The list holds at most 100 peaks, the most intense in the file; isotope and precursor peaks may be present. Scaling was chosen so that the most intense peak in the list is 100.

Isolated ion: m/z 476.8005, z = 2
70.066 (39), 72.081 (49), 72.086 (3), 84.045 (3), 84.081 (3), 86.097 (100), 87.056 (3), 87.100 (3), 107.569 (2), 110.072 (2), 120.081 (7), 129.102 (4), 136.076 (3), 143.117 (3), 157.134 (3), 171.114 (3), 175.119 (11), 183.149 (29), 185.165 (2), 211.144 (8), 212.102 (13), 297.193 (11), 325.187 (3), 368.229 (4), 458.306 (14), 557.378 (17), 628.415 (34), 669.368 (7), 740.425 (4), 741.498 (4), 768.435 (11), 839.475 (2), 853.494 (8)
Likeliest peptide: GGPIAVGLLR, high
Monoisotopic mass: 951.5866 Da; Mass error: -0.1 ppm; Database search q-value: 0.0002; Order taken from the database: G1-P3, G7-L9
Annotated peaks: [(70.066, "imm. P"), (72.081, "imm. V"), (86.097, "imm. L/I"), (87.056, "a2"), (87.100, "imm. L/I iso1"), (143.117, "int. AV-28"), (171.114, "int. AV"), (175.119, "y1"), (183.149, "int. PI-28"), (211.144, "int. PI"), (212.102, "b3"), (297.193, "a4"), (325.187, "b4"), (458.306, "y4"), (557.378, "y5"), (628.415, "y6"), (741.498, "y7")]

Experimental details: The origin of the sample is Microbacterium sp. The sample: strain: HG3. Peptides were produced with trypsin as the protease. Acquisition was done on Q Exactive HF.